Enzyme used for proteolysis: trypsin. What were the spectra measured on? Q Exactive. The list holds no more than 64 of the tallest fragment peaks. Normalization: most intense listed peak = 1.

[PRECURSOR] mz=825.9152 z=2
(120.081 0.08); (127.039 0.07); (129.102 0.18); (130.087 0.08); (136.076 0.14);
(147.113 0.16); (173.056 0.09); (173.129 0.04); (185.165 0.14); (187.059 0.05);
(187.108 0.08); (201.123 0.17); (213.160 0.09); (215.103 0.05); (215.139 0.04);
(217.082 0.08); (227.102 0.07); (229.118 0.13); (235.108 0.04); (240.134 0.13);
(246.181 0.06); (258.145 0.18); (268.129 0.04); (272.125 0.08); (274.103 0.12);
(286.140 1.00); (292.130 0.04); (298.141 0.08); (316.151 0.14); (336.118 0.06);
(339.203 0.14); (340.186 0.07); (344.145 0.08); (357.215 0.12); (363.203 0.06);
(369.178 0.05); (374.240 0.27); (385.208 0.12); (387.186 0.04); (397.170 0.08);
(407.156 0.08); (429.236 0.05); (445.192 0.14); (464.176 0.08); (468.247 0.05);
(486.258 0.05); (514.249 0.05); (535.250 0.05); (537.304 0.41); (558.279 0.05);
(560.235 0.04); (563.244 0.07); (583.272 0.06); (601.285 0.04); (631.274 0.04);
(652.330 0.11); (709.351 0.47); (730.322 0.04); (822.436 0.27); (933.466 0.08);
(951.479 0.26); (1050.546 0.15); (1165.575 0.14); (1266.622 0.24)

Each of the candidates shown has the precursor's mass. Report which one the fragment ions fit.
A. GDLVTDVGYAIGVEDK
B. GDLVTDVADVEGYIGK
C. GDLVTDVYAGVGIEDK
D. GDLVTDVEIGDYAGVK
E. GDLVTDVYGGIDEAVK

Best fit: D
The b and y ions that match come to 10 for A, 11 for B, 10 for C, 16 for D and 11 for E.

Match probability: 99%
Matched peaks:
* 147.113 = y(1)
* 246.181 = y(2)
* 374.240 = y(4)
* 537.304 = y(5)
* 652.330 = y(6)
* 709.351 = y(7)
* 822.436 = y(8)
* 951.479 = y(9)
* 1050.546 = y(10)
* 1165.575 = y(11)
* 1266.622 = y(12)
* 173.056 = b(2)
* 286.140 = b(3)
* 385.208 = b(4)
* 486.258 = b(5)
* 601.285 = b(6)
* 129.102 = y(1)-H2O
* 130.087 = y(1)-NH3
* 357.215 = y(4)-NH3
* 933.466 = y(9)-H2O
* 268.129 = b(3)-H2O
* 468.247 = b(5)-H2O
* 583.272 = b(6)-H2O
* 258.145 = a(3)
* 173.129 = internal VT-CO
* 185.165 = internal LV-CO
* 187.108 = internal DV-CO
* 201.123 = internal VT
* 213.160 = internal LV
* 215.103 = internal DV
* 217.082 = internal TD
* 229.118 = internal DL
* 235.108 = internal YA
* 292.130 = internal YAG
* 298.141 = internal VTD-H2O
* 316.151 = internal VTD
* 336.118 = internal GDY
* 344.145 = internal DVE
* 407.156 = internal GDYA
* 429.236 = internal DLVT
* 445.192 = internal TDVE
* 136.076 = Imm-Y